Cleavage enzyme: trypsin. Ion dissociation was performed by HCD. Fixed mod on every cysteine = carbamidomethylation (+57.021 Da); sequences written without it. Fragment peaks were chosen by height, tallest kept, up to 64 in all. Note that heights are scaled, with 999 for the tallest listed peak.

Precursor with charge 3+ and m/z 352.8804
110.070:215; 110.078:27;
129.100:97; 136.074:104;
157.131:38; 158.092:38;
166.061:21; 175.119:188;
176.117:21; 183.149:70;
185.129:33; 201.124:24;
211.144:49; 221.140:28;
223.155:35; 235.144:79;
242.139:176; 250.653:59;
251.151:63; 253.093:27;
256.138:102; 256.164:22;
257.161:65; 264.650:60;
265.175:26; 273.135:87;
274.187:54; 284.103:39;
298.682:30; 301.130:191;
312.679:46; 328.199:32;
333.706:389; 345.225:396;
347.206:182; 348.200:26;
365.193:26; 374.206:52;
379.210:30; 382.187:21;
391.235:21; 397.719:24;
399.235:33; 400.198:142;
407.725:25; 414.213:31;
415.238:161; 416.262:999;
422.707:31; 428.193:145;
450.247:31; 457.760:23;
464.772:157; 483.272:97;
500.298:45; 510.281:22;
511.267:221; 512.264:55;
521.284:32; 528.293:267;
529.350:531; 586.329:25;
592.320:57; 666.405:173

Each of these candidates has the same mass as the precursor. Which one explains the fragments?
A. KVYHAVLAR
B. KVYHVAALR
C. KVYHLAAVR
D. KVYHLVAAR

C; KVYHLAAVR. Matches (b and y ions) = 10 for A, 10 for B, 13 for C and 11 for D.

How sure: firm
Peaks accounted for:
immonium H 110.070
immonium Y 136.074
y1-NH3 158.092
y1 175.119
LA internal 185.129
b2-NH3 211.144
HL-CO internal 223.155
HL internal 251.151
b4-NH3^2 256.138
LAA internal 256.164
y2-NH3 257.161
b4^2 264.650
y5^2 265.175
YH-CO internal 273.135
y2 274.187
YH internal 301.130
b5-NH3^2 312.679
y3-NH3 328.199
y6^2 333.706
y3 345.225
prec-NH3^3 347.206
b6-NH3^2 348.200
b3-NH3 374.206
b3 391.235
y4-NH3 399.235
VYH internal 400.198
YHL internal 414.213
y7^2 415.238
y4 416.262
y8^2 464.772
a4 500.298
b4-H2O 510.281
b4-NH3 511.267
b4 528.293
y5 529.350
y6 666.405